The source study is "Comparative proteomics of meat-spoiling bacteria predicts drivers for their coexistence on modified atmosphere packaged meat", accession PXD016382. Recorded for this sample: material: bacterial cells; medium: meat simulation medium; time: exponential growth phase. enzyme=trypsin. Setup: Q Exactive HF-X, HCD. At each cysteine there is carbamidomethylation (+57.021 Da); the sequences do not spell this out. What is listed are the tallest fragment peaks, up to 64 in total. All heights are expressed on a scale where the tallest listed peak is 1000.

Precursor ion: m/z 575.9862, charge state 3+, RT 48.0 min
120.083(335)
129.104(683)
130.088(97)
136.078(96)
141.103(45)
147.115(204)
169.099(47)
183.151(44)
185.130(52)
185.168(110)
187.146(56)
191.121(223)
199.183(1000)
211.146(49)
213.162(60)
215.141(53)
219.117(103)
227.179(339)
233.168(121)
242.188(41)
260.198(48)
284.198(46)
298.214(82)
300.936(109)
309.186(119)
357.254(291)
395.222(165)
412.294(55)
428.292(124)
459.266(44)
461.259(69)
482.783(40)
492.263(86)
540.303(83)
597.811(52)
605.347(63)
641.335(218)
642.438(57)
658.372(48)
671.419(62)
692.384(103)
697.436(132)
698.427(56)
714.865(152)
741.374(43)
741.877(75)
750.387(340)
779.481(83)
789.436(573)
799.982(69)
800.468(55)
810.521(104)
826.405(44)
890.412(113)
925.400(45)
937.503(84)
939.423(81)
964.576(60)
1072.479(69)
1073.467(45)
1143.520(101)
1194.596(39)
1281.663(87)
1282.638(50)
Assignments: 147.115 (y(1)), 260.198 (y(2)), 357.254 (y(3)), 428.292 (y(4)), 642.438 (y(6)), 779.481 (y(7)), 964.576 (y(9)), 482.783 (y(9)^2), 540.303 (y(10)^2), 597.811 (y(11)^2), 1281.663 (y(12)), 641.335 (y(12)^2), 714.865 (y(13)^2), 750.387 (y(14)^2), 227.179 (b(2)), 298.214 (b(3)), 129.104 (y(1)-18), 130.088 (y(1)-17), 242.188 (y(2)-18), 741.374 (y(14)-18^2), 741.877 (y(14)-17^2), 199.183 (a(2)), 141.103 (int(AP-28)), 169.099 (int(AP)), 183.151 (int(PI-28)), 185.130 (int(IA)), 187.146 (int(TL-28)), 191.121 (int(AF-28)), 211.146 (int(PI)), 215.141 (int(TL)), 219.117 (int(AF)), 120.083 (imm. F)
Possible peptides:
  LIAFSDDGQHTLAPIK | 99%
Elemental formula: C78H124N20O24 | Explained intensity: 63% | Protein match: Cof-type HAD-IIB family hydrolase (RAK27_02875, A0AAW9JQ36) | Protein positions: 171-186 | Taxon: Carnobacterium maltaromaticum | Order taken from the database: G8-Q9, T11-L12